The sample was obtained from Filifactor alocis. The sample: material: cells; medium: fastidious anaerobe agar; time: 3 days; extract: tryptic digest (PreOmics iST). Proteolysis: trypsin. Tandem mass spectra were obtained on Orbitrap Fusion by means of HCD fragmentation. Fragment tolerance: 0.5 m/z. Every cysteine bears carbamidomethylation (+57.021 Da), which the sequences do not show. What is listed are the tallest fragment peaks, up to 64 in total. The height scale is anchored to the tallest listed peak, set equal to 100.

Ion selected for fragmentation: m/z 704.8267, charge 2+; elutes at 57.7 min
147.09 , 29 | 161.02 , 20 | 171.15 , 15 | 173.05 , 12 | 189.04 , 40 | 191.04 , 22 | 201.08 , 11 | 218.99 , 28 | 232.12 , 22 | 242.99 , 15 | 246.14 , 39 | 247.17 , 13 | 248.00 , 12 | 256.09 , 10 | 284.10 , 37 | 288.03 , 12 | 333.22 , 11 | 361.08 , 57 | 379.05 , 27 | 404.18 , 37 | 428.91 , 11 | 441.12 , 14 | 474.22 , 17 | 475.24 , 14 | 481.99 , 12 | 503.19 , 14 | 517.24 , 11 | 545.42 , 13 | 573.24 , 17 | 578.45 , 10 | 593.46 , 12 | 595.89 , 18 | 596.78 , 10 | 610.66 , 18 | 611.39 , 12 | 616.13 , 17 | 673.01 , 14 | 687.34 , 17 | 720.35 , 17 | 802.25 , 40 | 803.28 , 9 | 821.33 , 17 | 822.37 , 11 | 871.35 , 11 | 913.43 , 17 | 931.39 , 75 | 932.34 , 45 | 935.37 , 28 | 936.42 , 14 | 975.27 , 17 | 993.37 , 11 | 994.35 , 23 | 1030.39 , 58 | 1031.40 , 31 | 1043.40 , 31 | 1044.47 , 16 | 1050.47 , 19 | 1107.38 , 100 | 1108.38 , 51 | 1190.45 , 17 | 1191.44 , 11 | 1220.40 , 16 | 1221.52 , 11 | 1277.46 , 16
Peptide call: MSCVEDALVAGEK 99%
Formula: C57H97N15O22S2; Calculated monoisotopic mass: 1407.6374 Da; Mass error: +1.0 ppm; Matched intensity: 41%; Backbone bonds with an ion: 10 of 12; From protein: DNA-binding protein HU (hup, D6GS02); Position in protein: 29-41; Taxon: Filifactor alocis; Order taken from the database: A7-L8, G11-E12
Assignments:
147.09 , 29 (y1) | 161.02 , 20 (?) | 171.15 , 15 (?) | 173.05 , 12 (?) | 189.04 , 40 (?) | 191.04 , 22 (a2) | 201.08 , 11 (b2-H2O) | 218.99 , 28 (b2) | 232.12 , 22 (?) | 242.99 , 15 (?) | 246.14 , 39 (?) | 247.17 , 13 (?) | 248.00 , 12 (?) | 256.09 , 10 (?) | 284.10 , 37 (?) | 288.03 , 12 (?) | 333.22 , 11 (y3) | 361.08 , 57 (b3-H2O) | 379.05 , 27 (b3) | 404.18 , 37 (y4) | 428.91 , 11 (?) | 441.12 , 14 (?) | 474.22 , 17 (?) | 475.24 , 14 (?) | 481.99 , 12 (?) | 503.19 , 14 (y5) | 517.24 , 11 (?) | 545.42 , 13 (?) | 573.24 , 17 (?) | 578.45 , 10 (?) | 593.46 , 12 (?) | 595.89 , 18 (y11(2+)) | 596.78 , 10 (?) | 610.66 , 18 (?) | 611.39 , 12 (?) | 616.13 , 17 (?) | 673.01 , 14 (?) | 687.34 , 17 (y7) | 720.35 , 17 (?) | 802.25 , 40 (y8) | 803.28 , 9 (y8 isotope) | 821.33 , 17 (?) | 822.37 , 11 (?) | 871.35 , 11 (?) | 913.43 , 17 (y9-H2O) | 931.39 , 75 (y9) | 932.34 , 45 (y9 isotope) | 935.37 , 28 (?) | 936.42 , 14 (?) | 975.27 , 17 (?) | 993.37 , 11 (?) | 994.35 , 23 (?) | 1030.39 , 58 (y10) | 1031.40 , 31 (y10 isotope) | 1043.40 , 31 (?) | 1044.47 , 16 (?) | 1050.47 , 19 (?) | 1107.38 , 100 (?) | 1108.38 , 51 (?) | 1190.45 , 17 (y11) | 1191.44 , 11 (y11 isotope) | 1220.40 , 16 (?) | 1221.52 , 11 (?) | 1277.46 , 16 (y12)